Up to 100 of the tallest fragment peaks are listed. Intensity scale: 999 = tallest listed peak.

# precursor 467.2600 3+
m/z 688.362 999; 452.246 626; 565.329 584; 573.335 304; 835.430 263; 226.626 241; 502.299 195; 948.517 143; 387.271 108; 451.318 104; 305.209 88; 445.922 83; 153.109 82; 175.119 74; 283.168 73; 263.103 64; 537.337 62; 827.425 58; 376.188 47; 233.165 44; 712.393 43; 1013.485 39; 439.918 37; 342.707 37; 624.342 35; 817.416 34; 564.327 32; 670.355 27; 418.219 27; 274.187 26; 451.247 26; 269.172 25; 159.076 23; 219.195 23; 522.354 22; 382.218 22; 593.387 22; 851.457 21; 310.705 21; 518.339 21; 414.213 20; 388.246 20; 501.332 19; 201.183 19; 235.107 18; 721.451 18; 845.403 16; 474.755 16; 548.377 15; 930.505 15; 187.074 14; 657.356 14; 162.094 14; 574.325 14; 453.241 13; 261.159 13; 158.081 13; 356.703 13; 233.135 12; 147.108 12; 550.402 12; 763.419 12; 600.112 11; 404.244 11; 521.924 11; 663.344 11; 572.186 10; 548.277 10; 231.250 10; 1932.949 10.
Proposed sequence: [iTRAQ8plex]-M[Oxidation]LFDADLVR
Posterior probability: 0.99
PTMs: an iTRAQ 8-plex tag on the N-terminus and oxidation on M1
Share of listed intensity explained: 75%
Backbone bonds with an ion: 8 of 8
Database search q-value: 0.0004
Protein's organism: Phaeodactylum tricornutum
Identified fragments: 175.12 y1+; 233.17 int. LF-CO; 235.11 int. FD-CO; 261.16 int. LF; 263.10 int. FD; 274.19 y2+; 376.19 int. LFD; 387.27 y3+; 418.22 y7++; 445.92 parent-CH4SO+++; 452.25 b1+; 474.76 y8++; 501.33 b2-CH4SO+; 502.30 y4+; 537.34 a2+; 565.33 b2+; 573.34 y5+; 670.36 y6-H2O+; 688.36 y6+; 712.39 b3+; 817.42 y7-H2O+; 827.43 b4+; 835.43 y7+; 930.51 y8-H2O+; 948.52 y8+; 1013.49 b6+

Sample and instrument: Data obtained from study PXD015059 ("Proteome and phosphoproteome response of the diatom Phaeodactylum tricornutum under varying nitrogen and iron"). The sample was taken from Phaeodactylum tricornutum. The sample: material: cells. The digest was prepared with trypsin. Data acquired on LTQ Orbitrap Velos.